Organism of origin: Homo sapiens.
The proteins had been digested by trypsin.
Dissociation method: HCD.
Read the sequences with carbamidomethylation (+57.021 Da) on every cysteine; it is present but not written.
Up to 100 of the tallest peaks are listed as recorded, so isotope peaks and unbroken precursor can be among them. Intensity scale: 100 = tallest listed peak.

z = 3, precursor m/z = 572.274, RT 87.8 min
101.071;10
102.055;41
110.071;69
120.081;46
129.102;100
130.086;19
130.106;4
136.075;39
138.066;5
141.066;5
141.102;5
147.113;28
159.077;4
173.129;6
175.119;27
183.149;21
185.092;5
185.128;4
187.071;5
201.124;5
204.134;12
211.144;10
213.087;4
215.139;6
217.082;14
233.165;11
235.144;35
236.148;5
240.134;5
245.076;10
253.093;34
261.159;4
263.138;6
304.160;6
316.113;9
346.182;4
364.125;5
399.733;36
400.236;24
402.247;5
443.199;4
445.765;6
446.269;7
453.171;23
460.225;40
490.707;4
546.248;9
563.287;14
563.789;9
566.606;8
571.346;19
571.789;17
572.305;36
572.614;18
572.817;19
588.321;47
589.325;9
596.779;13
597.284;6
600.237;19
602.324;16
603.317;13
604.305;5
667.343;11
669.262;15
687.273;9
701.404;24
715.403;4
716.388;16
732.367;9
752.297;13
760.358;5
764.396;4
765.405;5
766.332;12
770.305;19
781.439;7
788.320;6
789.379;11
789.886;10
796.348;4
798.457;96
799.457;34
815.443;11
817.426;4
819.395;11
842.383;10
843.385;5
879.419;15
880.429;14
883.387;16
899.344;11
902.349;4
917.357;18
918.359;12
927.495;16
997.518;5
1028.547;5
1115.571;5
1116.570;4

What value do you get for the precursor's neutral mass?
1713.800 Da, which is the difference m/z − 1.00728 multiplied by 3.

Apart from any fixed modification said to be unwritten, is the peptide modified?
The answer is no.

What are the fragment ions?
  102.055 imm. E
  110.071 imm. H
  120.081 imm. F
  175.119 y1+
  183.149 internal PL-CO
  211.144 internal PL
  217.082 internal DE-CO
  245.076 internal DE
  253.093 b2+
  316.113 internal DEA
  346.182 y3+
  364.125 b3-H2O+
  399.733 y7++
  400.236 y7++ M+1
  443.199 y4-NH3+
  453.171 b4+
  460.225 y4+
  566.606 prec-NH3+++
  588.321 y5+
  589.325 y5+ M+1
  600.237 b5+
  667.343 y12++
  669.262 b6-H2O+
  687.273 b6+
  701.404 y6+
  770.305 b7-H2O+
  781.439 y7-NH3+
  788.320 b7+
  789.379 y14++
  789.886 y14++ M+1
  798.457 y7+
  799.457 y7+ M+1
  899.344 b8-H2O+
  917.357 b8+
  918.359 b8+ M+1
  927.495 y8+
  1028.547 y9+
  1115.571 y10+
  1116.570 y10+ M+1

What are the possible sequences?
HDEAFSTEPLKNNGR (confidence 0.99)

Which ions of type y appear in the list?
y1, y3, y4, y5, y6, y7, y8, y9, y10, y12 and y14.

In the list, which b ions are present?
b2, b4, b5, b6, b7 and b8.

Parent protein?
Kinesin-like protein KIF1B (KIF1B, O60333), residues 1146 to 1160.